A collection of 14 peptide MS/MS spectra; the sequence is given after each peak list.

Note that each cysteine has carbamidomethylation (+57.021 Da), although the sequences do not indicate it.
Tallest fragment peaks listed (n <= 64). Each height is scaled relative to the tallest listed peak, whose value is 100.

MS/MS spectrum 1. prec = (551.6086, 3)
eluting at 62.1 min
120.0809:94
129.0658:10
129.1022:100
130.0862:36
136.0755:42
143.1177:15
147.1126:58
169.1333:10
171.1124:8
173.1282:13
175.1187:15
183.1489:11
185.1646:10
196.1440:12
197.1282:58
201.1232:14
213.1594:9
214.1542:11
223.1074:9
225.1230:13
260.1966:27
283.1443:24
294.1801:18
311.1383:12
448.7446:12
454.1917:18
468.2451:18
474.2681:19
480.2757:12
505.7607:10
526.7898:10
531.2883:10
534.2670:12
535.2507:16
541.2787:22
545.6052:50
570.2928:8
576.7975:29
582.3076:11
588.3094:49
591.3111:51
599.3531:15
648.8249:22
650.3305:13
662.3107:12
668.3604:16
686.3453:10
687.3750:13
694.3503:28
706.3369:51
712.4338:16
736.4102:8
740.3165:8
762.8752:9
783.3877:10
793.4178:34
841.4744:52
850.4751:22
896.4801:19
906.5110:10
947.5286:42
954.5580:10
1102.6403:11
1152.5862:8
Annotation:
imm F: 120.0809
y1-H2O+: 129.1022
y1-NH3+: 130.0862
y1+: 147.1126
a2+: 214.1542
b2-NH3+: 225.1230
y2+: 294.1801
b4-H2O+: 454.1917
y4+: 468.2451
y9++: 526.7898
precursor-H2O+++: 545.6052
y10-H2O++: 582.3076
y10++: 591.3111
y11++: 648.8249
y6+: 668.3604
y12++: 706.3369
b6-NH3+: 740.3165
y13++: 762.8752
y7+: 783.3877
y8+: 896.4801
Leading candidate: QLDDERIDSLSSFK
Certainty: 99%
Next best: -
Mods: none
Monoisotopic mass: 1651.8053 Da
Bond coverage: 11 of 13
Protein: Collagen alpha-2(VI) chain (COL6A2, P12110)
Order taken from the database: S9-L10

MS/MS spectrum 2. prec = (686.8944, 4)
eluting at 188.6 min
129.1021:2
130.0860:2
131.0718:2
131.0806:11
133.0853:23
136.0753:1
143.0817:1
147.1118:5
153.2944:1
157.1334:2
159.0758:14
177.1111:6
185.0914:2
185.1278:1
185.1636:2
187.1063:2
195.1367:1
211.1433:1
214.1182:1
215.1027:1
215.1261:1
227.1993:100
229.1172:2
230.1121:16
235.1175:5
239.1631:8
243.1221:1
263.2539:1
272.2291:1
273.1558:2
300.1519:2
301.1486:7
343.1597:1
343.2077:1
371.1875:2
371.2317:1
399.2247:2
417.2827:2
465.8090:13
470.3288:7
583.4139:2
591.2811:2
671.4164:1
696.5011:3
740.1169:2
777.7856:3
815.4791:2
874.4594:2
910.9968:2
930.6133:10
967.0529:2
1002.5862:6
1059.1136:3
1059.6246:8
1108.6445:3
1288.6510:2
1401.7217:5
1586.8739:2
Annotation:
y1-H2O+: 129.1021
y1-NH3+: 130.0860
a2+: 131.0806
imm Y: 136.0753
y1+: 147.1118
b2+: 159.0758
int. AAA: 214.1182
b3+: 230.1121
a4+: 273.1558
int. ALD: 300.1519
b4+: 301.1486
int. AALD: 371.1875
int. ALDV: 399.2247
y7++: 417.2827
y8++: 465.8090
y4+: 470.3288
y5+: 583.4139
int. PHILPL: 671.4164
y6+: 696.5011
y20+++: 777.7856
y21+++: 815.4791
y8+: 930.6133
y16++: 967.0529
y17++: 1002.5862
y18++: 1059.1136
y19++: 1108.6445
Leading candidate: SAAALDVLANVYRDELLPHILPLLK
Certainty: 99%
Next best: -
Mods: none
Monoisotopic mass: 2743.5636 Da
Bond coverage: 14 of 24
Protein: Transportin-1 (TNPO1, Q92973)
Order taken from the database: S1-A2, N10-L17, P22-L24

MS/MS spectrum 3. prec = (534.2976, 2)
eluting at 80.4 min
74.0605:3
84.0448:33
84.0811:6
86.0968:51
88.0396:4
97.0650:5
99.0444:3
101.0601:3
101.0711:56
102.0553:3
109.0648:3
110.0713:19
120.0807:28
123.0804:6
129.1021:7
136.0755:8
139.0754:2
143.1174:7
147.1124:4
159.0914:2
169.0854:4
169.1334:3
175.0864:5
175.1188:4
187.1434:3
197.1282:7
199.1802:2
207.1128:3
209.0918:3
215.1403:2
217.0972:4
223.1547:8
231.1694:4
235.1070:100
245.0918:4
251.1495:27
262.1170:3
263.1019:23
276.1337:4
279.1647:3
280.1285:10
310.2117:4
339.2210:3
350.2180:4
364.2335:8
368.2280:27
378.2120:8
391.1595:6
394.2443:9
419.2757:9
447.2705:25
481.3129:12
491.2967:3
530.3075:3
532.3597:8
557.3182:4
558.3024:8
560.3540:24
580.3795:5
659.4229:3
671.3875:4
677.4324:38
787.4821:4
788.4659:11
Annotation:
imm Q-NH3: 84.0448
imm L/I: 86.0968
a1+: 88.0396
imm Q: 101.0711
imm H: 110.0713
imm F: 120.0807
int. PV-CO: 169.1334
int. PV: 197.1282
int. LH-CO: 223.1547
y2+: 231.1694
a2+: 235.1070
b2-H2O+: 245.0918
int. LH: 251.1495
b2+: 263.1019
int. FQ: 276.1337
int. PVL: 310.2117
y6++: 339.2210
y3-H2O+: 350.2180
int. LHL: 364.2335
y3+: 368.2280
b3+: 391.1595
int. PVLH: 447.2705
y4+: 481.3129
int. PVLHL: 560.3540
y5+: 580.3795
y6+: 677.4324
y7-NH3+: 788.4659
Leading candidate: DFQPVLHLV
Certainty: 99%
Next best: -
Mods: none
Monoisotopic mass: 1066.5811 Da
Bond coverage: 6 of 8
Protein: Collagen alpha-1(XVIII) chain (COL18A1, P39060)
Order taken from the database: D1-F2, L8-V9

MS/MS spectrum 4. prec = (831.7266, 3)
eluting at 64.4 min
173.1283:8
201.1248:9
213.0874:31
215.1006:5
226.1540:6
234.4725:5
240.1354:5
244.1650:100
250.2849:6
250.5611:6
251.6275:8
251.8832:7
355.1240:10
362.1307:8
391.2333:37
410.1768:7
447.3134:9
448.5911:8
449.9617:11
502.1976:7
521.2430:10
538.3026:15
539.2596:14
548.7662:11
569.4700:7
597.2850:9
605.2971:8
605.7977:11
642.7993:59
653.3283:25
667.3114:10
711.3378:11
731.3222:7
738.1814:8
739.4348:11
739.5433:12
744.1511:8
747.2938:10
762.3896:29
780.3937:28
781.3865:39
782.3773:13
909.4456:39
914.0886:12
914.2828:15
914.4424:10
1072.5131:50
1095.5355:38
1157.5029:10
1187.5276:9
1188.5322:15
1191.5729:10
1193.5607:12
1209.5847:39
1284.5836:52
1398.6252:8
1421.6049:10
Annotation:
int. IS-CO: 173.1283
int. IS: 201.1248
int. PD: 213.0874
y2-H2O+: 226.1540
b2-H2O+: 240.1354
y2+: 244.1650
y3+: 391.2333
int. GSHQ: 410.1768
b5-H2O+: 521.2430
y4+: 538.3026
b5+: 539.2596
b11++: 605.2971
b11++ 13C: 605.7977
y10++: 642.7993
y5+: 653.3283
b6+: 667.3114
b13++: 711.3378
int. PDYQQD: 747.2938
b7-H2O+: 762.3896
b7+: 780.3937
y6+: 781.3865
y7+: 909.4456
y8+: 1072.5131
b10+: 1095.5355
y9+: 1187.5276
b11-H2O+: 1191.5729
b11+: 1209.5847
y10+: 1284.5836
y11+: 1398.6252
Leading candidate: Q(deam)KGSHQISLDNPDYQQDFFPK
Certainty: 98%
Next best: -
Mods: deamidation on Q1
Monoisotopic mass: 2492.1608 Da
Bond coverage: 13 of 20
Protein: Epidermal growth factor receptor (EGFR, P00533)
Order taken from the database: Q1-H5, S8-D10, P20-K21

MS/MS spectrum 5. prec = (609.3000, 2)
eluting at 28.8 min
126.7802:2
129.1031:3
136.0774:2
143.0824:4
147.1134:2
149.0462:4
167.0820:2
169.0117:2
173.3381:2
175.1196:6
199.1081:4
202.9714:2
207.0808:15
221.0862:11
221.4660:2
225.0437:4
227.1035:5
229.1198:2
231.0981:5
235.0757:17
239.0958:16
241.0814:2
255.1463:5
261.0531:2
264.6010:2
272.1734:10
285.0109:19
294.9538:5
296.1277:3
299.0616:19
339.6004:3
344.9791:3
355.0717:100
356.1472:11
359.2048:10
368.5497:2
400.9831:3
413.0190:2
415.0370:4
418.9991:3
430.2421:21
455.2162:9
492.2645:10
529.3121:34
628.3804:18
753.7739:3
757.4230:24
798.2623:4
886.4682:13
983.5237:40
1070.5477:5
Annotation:
y1+: 175.1196
int. PE-CO: 199.1081
a2+: 207.0808
int. PE: 227.1035
int. EV: 229.1198
b2+: 235.0757
y2-NH3+: 255.1463
y2+: 272.1734
int. PEE: 356.1472
y3+: 359.2048
y4+: 430.2421
int. PEEV: 455.2162
y9++: 492.2645
y5+: 529.3121
y6+: 628.3804
y7+: 757.4230
y8+: 886.4682
y9+: 983.5237
y10+: 1070.5477
Leading candidate: M(ox)SPEEVVASPR
Certainty: 99%
Next best: -
Mods: oxidation on M1
Monoisotopic mass: 1216.5758 Da
Bond coverage: 10 of 10
Protein: E3 ubiquitin-protein ligase TRIM32 (TRIM32, Q13049)
Order taken from the database: none

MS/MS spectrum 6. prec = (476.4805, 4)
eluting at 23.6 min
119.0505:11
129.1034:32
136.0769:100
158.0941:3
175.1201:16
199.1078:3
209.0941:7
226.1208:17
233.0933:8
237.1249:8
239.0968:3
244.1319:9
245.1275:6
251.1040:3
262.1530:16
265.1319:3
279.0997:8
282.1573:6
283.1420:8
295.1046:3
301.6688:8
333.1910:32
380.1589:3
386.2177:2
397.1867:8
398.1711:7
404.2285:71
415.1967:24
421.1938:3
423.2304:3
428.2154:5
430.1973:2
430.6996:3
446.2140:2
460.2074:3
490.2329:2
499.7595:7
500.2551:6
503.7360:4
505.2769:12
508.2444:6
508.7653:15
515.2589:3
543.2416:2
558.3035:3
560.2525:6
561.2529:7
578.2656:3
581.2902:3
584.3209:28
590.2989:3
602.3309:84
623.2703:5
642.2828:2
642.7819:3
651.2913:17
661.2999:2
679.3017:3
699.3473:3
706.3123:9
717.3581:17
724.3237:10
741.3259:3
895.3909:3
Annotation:
imm Y: 136.0769
y1-NH3+: 158.0941
y1+: 175.1201
int. PT: 199.1078
int. DK: 244.1319
y2-NH3+: 245.1275
a2+: 251.1040
y2+: 262.1530
b2+: 279.0997
y6++: 301.6688
y3+: 333.1910
y4-H2O+: 386.2177
y4+: 404.2285
int. GNKD: 415.1967
y8++: 423.2304
int. PTAAS: 428.2154
int. DKTD: 460.2074
b4-H2O+: 490.2329
y10-H2O++: 499.7595
y10-NH3++: 500.2551
y5+: 505.2769
b4+: 508.2444
y10++: 508.7653
y11-H2O++: 581.2902
y6-H2O+: 584.3209
y11++: 590.2989
y6+: 602.3309
b5+: 623.2703
b11-H2O++: 642.2828
b11-NH3++: 642.7819
b11++: 651.2913
y7-H2O+: 699.3473
b6-H2O+: 706.3123
y7+: 717.3581
b6+: 724.3237
Leading candidate: YDKTDTYGNKDPTAASR
Certainty: 99%
Next best: -
Mods: none
Monoisotopic mass: 1901.8755 Da
Bond coverage: 13 of 16
Protein: tRNA wybutosine-synthesizing protein 5 (TYW5, A2RUC4)
Order taken from the database: Y1-D2, K3-T4, G8-N9

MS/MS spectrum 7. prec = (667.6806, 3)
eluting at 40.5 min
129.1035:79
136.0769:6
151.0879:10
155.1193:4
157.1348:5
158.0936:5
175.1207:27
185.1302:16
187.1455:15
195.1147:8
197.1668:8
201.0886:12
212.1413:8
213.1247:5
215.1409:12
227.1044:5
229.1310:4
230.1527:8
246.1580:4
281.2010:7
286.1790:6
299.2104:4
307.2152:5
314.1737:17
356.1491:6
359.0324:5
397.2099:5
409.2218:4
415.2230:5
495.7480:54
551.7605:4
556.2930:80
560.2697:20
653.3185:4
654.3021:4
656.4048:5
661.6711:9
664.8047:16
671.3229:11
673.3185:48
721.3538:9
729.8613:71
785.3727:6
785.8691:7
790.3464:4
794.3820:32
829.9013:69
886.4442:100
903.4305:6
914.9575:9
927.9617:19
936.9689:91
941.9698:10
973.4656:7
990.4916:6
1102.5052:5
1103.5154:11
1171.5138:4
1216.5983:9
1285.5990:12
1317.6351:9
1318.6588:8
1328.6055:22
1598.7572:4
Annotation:
imm Y: 136.0769
int. LA-CO: 157.1348
y1-NH3+: 158.0936
y1+: 175.1207
int. LA: 185.1302
int. TL-CO: 187.1455
int. AE: 201.0886
b2-H2O+: 212.1413
b2-NH3+: 213.1247
int. TL: 215.1409
int. PE: 227.1044
y2-NH3+: 229.1310
b2+: 230.1527
y2+: 246.1580
int. TLA: 286.1790
int. LAE: 314.1737
int. PEE: 356.1491
y3+: 409.2218
int. TLAE: 415.2230
y7++: 495.7480
y8-NH3++: 551.7605
y4+: 556.2930
y8++: 560.2697
b6+: 656.4048
precursor-H2O+++: 661.6711
y10-NH3++: 664.8047
y5+: 671.3229
y10++: 673.3185
y11-NH3++: 721.3538
y11++: 729.8613
y12-H2O++: 785.3727
y12-NH3++: 785.8691
int. PEEYRD: 790.3464
y12++: 794.3820
y13++: 829.9013
y14++: 886.4442
y15-H2O++: 927.9617
y15++: 936.9689
y7-NH3+: 973.4656
y7+: 990.4916
y8-NH3+: 1102.5052
y10-NH3+: 1328.6055
Leading candidate: KTLAELPEEYRDFYAR
Certainty: 99%
Next best: -
Mods: none
Monoisotopic mass: 2000.0003 Da
Bond coverage: 13 of 15
Protein: tRNA wybutosine-synthesizing protein 5 (TYW5, A2RUC4)
Order taken from the database: P7-E8, Y10-R11

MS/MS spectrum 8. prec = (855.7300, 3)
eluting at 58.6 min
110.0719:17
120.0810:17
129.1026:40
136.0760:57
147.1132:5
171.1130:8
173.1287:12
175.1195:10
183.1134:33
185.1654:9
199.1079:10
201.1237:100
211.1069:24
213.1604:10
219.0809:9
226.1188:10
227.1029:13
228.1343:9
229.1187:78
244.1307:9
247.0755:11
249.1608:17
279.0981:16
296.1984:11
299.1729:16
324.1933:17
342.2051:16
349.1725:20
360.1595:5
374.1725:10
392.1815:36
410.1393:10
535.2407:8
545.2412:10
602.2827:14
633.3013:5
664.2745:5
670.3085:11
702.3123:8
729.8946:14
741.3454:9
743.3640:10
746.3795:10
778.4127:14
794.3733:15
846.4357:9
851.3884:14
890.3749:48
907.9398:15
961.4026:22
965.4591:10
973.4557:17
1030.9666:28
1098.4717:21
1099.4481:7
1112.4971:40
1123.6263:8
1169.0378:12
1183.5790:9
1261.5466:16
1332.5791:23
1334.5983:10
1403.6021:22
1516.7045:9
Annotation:
imm H: 110.0719
imm Y: 136.0760
int. VI-CO: 185.1654
int. PE-CO: 199.1079
a2+: 201.1237
b2-H2O+: 211.1069
int. VI: 213.1604
int. DM-CO: 219.0809
int. PE: 227.1029
int. LN: 228.1343
b2+: 229.1187
int. DK: 244.1307
int. DM: 247.0755
int. YD: 279.0981
int. LNA: 299.1729
b3-H2O+: 324.1933
b3+: 342.2051
y3+: 349.1725
int. DML: 360.1595
int. IYD: 392.1815
int. YDM: 410.1393
y5+: 535.2407
b5-H2O+: 602.2827
y6+: 664.2745
int. PEEADK: 670.3085
y13++: 702.3123
y15++: 794.3733
y16++: 851.3884
y8+: 890.3749
y17++: 907.9398
y9+: 961.4026
y18++: 973.4557
y19++: 1030.9666
y10+: 1098.4717
y20++: 1112.4971
y21++: 1169.0378
y11+: 1261.5466
y12+: 1332.5791
y13+: 1403.6021
y14+: 1516.7045
Leading candidate: EVIYDMLNALAAYHAPEEADKSD
Certainty: 99%
Next best: -
Mods: none
Monoisotopic mass: 2564.1741 Da
Bond coverage: 17 of 22
Protein: E3 ubiquitin-protein ligase HUWE1 (HUWE1, Q7Z6Z7)
Order taken from the database: E1-V2, P16-E17, A19-D20, K21-D23

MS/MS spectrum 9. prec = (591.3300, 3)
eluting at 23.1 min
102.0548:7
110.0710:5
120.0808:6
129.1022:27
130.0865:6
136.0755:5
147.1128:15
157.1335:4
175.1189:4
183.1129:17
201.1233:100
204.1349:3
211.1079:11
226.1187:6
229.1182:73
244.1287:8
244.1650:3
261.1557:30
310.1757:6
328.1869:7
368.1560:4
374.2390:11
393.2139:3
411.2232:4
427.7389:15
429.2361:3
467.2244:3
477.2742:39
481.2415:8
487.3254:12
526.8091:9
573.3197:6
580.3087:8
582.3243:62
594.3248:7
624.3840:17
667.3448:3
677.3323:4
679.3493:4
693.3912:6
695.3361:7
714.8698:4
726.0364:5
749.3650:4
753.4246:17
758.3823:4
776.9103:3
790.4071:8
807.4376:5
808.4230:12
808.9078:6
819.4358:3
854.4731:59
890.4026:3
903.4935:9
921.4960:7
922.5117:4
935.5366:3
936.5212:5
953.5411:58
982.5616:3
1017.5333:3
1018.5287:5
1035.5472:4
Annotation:
imm E: 102.0548
imm H: 110.0710
y1-H2O+: 129.1022
y1-NH3+: 130.0865
imm Y: 136.0755
y1+: 147.1128
int. VT-H2O: 183.1129
int. VT: 201.1233
int. EV-H2O: 211.1079
int. EV: 229.1182
y2-NH3+: 244.1287
y4++: 244.1650
y2+: 261.1557
int. EVV-H2O: 310.1757
int. EVV: 328.1869
int. TEH: 368.1560
y3+: 374.2390
y7++: 427.7389
int. EVVT: 429.2361
int. VTEH: 467.2244
y8++: 477.2742
int. TEHL: 481.2415
y4+: 487.3254
y9++: 526.8091
b5-H2O+: 573.3197
y10-H2O++: 582.3243
y5+: 624.3840
y6+: 753.4246
b7+: 819.4358
y7+: 854.4731
y8-H2O+: 935.5366
y8-NH3+: 936.5212
y8+: 953.5411
Leading candidate: YTGLREVVTEHLINK
Certainty: 99%
Next best: -
Mods: none
Monoisotopic mass: 1770.9628 Da
Bond coverage: 9 of 14
Protein: Cullin-3 (CUL3, Q13618)
Order taken from the database: Y1-E6

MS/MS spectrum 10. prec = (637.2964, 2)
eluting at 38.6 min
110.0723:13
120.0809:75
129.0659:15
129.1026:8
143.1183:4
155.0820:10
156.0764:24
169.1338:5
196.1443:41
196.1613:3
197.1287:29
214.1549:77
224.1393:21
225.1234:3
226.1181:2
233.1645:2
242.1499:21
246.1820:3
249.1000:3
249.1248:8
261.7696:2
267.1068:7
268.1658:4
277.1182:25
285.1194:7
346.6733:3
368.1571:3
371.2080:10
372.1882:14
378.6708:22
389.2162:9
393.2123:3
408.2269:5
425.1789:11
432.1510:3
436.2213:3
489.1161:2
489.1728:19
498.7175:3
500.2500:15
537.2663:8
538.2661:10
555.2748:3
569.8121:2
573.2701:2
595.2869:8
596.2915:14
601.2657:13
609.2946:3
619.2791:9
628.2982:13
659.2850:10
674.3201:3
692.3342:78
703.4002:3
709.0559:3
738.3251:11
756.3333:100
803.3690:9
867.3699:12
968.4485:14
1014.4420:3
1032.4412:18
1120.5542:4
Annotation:
imm H: 110.0723
imm F: 120.0809
int. PG: 155.0820
y1+: 156.0764
a2+: 214.1549
b2-H2O+: 224.1393
b2-NH3+: 225.1234
b2+: 242.1499
int. FE-CO: 249.1248
y2-H2O+: 267.1068
int. PGL: 268.1658
int. FE: 277.1182
y2+: 285.1194
y7-CH4SO++: 346.6733
y3-CH4SO+: 368.1571
b3-H2O+: 371.2080
b3-NH3+: 372.1882
y7++: 378.6708
b3+: 389.2162
y4-CH4SO+: 425.1789
y3+: 432.1510
y4+: 489.1728
b4-H2O+: 500.2500
y10++: 573.2701
y6-CH4SO+: 595.2869
int. PGLGM(ox)E: 601.2657
precursor-H2O++: 628.2982
y6+: 659.2850
y7-CH4SO+: 692.3342
y7-H2O+: 738.3251
y7+: 756.3333
y8-H2O+: 867.3699
y9-CH4SO+: 968.4485
y9-H2O+: 1014.4420
y9+: 1032.4412
Leading candidate: QIFEPGLGM(ox)EH
Certainty: 99%
Next best: -
Mods: oxidation on M9
Monoisotopic mass: 1272.5809 Da
Bond coverage: 9 of 10
Protein: Calponin-1 (CNN1, P51911)
Order taken from the database: G6-L7

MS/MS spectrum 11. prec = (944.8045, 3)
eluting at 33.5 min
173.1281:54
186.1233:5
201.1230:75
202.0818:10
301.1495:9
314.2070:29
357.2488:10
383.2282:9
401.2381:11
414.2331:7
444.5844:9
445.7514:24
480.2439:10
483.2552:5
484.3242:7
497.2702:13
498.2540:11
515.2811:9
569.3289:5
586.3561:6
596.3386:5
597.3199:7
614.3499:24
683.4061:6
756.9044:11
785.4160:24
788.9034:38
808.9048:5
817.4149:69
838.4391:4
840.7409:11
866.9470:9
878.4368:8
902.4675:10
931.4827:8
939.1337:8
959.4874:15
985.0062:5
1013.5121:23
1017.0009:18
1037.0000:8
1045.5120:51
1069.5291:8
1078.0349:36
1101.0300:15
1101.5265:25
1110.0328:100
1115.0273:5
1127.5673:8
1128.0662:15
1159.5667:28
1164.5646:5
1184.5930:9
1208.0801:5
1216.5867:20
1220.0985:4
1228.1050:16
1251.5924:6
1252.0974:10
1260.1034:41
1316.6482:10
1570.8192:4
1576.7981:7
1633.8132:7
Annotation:
a2+: 173.1281
y2-H2O+: 186.1233
b2+: 201.1230
int. SN: 202.0818
int. SNV: 301.1495
b3+: 314.2070
b4-H2O+: 383.2282
b4+: 401.2381
int. LSNV: 414.2331
b5-H2O+: 497.2702
b5-NH3+: 498.2540
b5+: 515.2811
a6+: 586.3561
b6-H2O+: 596.3386
b6-NH3+: 597.3199
b6+: 614.3499
y14-CH4SO++: 785.4160
y14-NH3++: 808.9048
y14++: 817.4149
y15++: 866.9470
y16++: 902.4675
precursor-NH3+++: 939.1337
y17++: 959.4874
y18-CH4SO++: 985.0062
y19-CH4SO++: 1013.5121
y18++: 1017.0009
y19-NH3++: 1037.0000
y19++: 1045.5120
y20-CH4SO++: 1078.0349
y20-H2O++: 1101.0300
y20-NH3++: 1101.5265
y20++: 1110.0328
y21-CH4SO++: 1127.5673
y21-CH4SO++ 13C: 1128.0662
y21++: 1159.5667
y22-CH4SO++: 1184.5930
y22-NH3++: 1208.0801
y22++: 1216.5867
y23-CH4SO++: 1228.1050
y23-NH3++: 1251.5924
y23-NH3++ 13C: 1252.0974
y23++: 1260.1034
y24++: 1316.6482
y14+: 1633.8132
Leading candidate: SLLSNVEGDNAVPM(ox)QHNNRPTQPLKG
Certainty: 90%
Next best: -
Mods: oxidation on M14
Monoisotopic mass: 2831.3984 Da
Bond coverage: 11 of 25
Protein: Carbonic anhydrase 1 (CA1, P00915)
Order taken from the database: S1-L2, P13-G26

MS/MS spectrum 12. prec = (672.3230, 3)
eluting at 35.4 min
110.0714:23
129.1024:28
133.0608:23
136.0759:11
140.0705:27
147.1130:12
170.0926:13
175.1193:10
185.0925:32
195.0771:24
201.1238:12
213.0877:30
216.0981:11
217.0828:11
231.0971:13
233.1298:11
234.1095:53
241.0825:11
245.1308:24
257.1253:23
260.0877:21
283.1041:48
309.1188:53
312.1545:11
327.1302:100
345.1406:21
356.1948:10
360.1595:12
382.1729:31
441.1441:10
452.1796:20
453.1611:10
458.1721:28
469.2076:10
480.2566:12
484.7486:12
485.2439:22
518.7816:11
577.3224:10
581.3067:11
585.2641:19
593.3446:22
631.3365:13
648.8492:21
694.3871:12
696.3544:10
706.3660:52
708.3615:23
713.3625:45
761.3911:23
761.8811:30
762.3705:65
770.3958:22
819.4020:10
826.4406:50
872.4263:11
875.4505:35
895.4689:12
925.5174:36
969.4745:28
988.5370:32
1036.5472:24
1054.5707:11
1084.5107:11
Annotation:
imm H: 110.0714
y1+: 133.0608
int. VT: 201.1238
b2-H2O+: 213.0877
y2-H2O+: 216.0981
y2-NH3+: 217.0828
b2+: 231.0971
y2+: 234.1095
int. DGS: 260.0877
b3-H2O+: 327.1302
b3+: 345.1406
b4-H2O+: 458.1721
int. KDHV: 480.2566
y9-NH3++: 518.7816
y5+: 585.2641
y12++: 648.8492
y13++: 706.3660
y6+: 713.3625
y14-H2O++: 761.3911
y14-NH3++: 761.8811
y14++: 770.3958
y7+: 826.4406
y8+: 925.5174
y9-NH3+: 1036.5472
Leading candidate: ETNMQDGSVQVIKDHVTN
Certainty: 99%
Next best: -
Mods: none
Monoisotopic mass: 2013.9426 Da
Bond coverage: 11 of 17
Protein: Protein kintoun (DNAAF2, Q9NVR5)
Order taken from the database: E1-T2, G7-Q10, D14-V16

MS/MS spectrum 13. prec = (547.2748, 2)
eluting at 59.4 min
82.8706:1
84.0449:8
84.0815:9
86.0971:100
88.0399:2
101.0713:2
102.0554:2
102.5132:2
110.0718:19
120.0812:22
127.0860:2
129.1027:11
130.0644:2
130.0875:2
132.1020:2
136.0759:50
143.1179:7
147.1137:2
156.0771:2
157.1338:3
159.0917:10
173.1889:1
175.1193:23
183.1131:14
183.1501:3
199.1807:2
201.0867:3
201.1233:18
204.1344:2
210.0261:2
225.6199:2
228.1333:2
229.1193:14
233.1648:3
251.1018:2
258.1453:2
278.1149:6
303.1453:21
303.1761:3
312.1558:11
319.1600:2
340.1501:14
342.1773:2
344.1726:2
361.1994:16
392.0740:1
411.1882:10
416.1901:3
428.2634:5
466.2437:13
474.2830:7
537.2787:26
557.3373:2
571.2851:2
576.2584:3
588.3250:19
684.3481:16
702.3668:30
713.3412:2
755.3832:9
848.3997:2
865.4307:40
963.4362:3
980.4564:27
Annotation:
imm L/I: 86.0971
imm D: 88.0399
imm Y: 136.0759
imm W: 159.0917
y1+: 175.1193
a2+: 201.1233
int. NL: 228.1333
b2+: 229.1193
int. YN: 278.1149
int. NNL: 342.1773
y2-NH3+: 344.1726
y2+: 361.1994
y3+: 474.2830
y4+: 588.3250
y5+: 702.3668
y6-NH3+: 848.3997
y6+: 865.4307
y7-NH3+: 963.4362
y7+: 980.4564
Leading candidate: LDYNNLWR
Certainty: 99%
Next best: -
Mods: none
Monoisotopic mass: 1092.5352 Da
Bond coverage: 7 of 7
Protein: Amine oxidase [flavin-containing] A (MAOA, P21397)
Order taken from the database: none

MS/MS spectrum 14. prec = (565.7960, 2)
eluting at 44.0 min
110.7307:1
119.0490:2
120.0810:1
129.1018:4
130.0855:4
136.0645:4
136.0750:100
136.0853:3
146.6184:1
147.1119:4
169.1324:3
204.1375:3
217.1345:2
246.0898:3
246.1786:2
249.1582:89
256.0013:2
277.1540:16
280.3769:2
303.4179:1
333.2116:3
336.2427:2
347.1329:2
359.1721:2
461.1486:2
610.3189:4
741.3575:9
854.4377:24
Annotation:
y1-H2O+: 129.1018
y1-NH3+: 130.0855
imm Y: 136.0750
y1+: 147.1119
int. MN: 246.0898
y2+: 246.1786
a2+: 249.1582
b2+: 277.1540
y3+: 333.2116
int. IMN: 359.1721
y5+: 610.3189
y6+: 741.3575
y7+: 854.4377
Leading candidate: YIIMNYSVK
Certainty: 99%
Next best: -
Mods: none
Monoisotopic mass: 1129.5842 Da
Bond coverage: 6 of 8
Protein: START domain-containing protein 10 (STARD10, Q9Y365)
Order taken from the database: Y1-I2, N5-Y6

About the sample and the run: The origin of the sample is Homo sapiens. The peptide ions were fragmented by HCD.